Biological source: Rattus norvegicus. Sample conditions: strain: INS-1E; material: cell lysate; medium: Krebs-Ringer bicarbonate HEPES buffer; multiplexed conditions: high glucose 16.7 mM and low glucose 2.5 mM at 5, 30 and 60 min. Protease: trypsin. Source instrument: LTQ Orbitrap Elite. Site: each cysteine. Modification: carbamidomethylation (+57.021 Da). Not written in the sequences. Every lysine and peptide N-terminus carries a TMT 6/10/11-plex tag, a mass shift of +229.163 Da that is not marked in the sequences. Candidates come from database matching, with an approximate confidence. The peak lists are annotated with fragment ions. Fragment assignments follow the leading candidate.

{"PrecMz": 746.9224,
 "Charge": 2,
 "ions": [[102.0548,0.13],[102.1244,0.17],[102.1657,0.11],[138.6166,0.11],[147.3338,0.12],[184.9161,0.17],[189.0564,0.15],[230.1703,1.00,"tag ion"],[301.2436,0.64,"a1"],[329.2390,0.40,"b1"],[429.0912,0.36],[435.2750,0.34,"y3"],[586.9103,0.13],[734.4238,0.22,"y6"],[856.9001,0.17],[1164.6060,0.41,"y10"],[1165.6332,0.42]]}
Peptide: VPFADALDLFR
Confidence: good, 90%
Modified residues: only the fixed ones
Chemical formula: C68[13C]4H110N15[15N]O18
Mass error: +0.9 ppm
Intensity explained: 59%
Backbone bonds with an ion: 3 of 10
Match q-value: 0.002
Residues the ladder does not order: P2-D5, A6-D8, L9-R11